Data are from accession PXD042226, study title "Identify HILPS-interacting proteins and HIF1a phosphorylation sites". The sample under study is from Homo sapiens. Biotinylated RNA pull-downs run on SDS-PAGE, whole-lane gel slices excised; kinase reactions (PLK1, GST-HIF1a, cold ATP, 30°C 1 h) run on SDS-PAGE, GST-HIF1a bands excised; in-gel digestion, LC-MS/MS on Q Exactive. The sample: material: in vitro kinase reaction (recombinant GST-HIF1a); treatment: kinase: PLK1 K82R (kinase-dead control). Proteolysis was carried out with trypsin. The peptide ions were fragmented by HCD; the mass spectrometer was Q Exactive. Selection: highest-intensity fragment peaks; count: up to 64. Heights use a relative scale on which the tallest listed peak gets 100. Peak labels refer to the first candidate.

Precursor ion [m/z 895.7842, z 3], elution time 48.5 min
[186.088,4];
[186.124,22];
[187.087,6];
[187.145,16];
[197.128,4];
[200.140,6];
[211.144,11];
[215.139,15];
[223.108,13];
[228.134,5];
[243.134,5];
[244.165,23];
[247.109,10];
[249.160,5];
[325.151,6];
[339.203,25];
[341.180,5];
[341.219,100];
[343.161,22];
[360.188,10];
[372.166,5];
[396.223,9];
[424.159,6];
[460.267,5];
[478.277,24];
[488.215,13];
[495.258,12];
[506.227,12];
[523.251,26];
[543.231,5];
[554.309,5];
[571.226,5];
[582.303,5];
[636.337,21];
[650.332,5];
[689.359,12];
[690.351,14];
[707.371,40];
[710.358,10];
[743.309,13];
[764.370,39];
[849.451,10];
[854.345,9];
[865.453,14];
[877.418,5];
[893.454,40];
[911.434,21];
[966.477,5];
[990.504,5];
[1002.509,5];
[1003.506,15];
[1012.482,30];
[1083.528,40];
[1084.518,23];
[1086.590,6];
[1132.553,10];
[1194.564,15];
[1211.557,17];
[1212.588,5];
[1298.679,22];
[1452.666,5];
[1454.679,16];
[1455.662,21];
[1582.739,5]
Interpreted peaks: y2 = 244.165 | y3 = 341.219 | y4 = 478.277 | y6 = 650.332 | y8 = 764.370 | y9 = 911.434 | y10 = 1012.482 | y11 = 1083.528 | y14 = 1454.679 | y15 = 1582.739 | b3 = 360.188 | b4 = 523.251 | b5 = 636.337 | b6 = 707.371 | b7 = 893.454 | b8 = 990.504 | y4-H2O = 460.267 | y12-NH3 = 1194.564 | b3-NH3 = 343.161 | b4-NH3 = 506.227 | b6-H2O = 689.359 | b6-NH3 = 690.351 | b22-H2O++ = 1212.588 | a4 = 495.258 | a7 = 865.453 | internal-QG = 186.088 | internal-PL = 211.144 | internal-PLQ = 339.203 | internal-QGW = 372.166 | internal-PLQG = 396.223 | internal-PLQGW = 582.303 | internal-PLQGWQ = 710.358
Proposed peptides:
#1 [+57.0215]-SSKYIAWPLQGWQATFGGGDHPPK, 70%